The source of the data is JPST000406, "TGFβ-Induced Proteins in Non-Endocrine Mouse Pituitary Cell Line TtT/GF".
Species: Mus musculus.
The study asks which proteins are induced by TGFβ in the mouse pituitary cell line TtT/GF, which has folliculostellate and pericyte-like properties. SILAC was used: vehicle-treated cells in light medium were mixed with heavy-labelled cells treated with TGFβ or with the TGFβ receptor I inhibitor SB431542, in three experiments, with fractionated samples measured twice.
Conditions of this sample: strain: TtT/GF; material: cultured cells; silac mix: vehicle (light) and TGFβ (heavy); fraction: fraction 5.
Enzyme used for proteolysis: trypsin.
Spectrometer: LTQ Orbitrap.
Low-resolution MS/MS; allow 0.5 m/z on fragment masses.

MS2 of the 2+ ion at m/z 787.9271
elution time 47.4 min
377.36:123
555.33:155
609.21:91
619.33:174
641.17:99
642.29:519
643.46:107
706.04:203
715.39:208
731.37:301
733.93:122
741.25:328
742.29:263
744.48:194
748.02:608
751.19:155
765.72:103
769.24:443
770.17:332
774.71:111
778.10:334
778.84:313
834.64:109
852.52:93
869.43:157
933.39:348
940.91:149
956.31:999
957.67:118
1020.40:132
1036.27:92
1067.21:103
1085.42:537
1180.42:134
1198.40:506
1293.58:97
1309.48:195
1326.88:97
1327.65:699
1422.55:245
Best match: LK(+6)ELESQVSC(cam)LEK(+6)
Match probability: 0.99
Molecular formula: C54[13C]12H115N17O24S
Explained intensity: 62%
Backbone bonds with an ion: 12 of 12
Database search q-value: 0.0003
Source protein: Ribosome-binding protein 1 (Rrbp1, Q99PL5)
Location: 1189-1201
Residues whose order the peaks leave open: none
Interpreted peaks: b3 at 377.36, y4 at 555.33, b5 at 619.33, y5 at 642.29, y5 isotope at 643.46, b6 at 706.04, y12 2+ at 731.37, y6 at 741.25, p-H2O 2+ at 778.84, y7 at 869.43, b8 at 933.39, y8 at 956.31, b9 at 1020.40, y9 at 1085.42, b10 at 1180.42, y10 at 1198.40, b11 at 1293.58, y11-H2O at 1309.48, y11 at 1327.65, b12 at 1422.55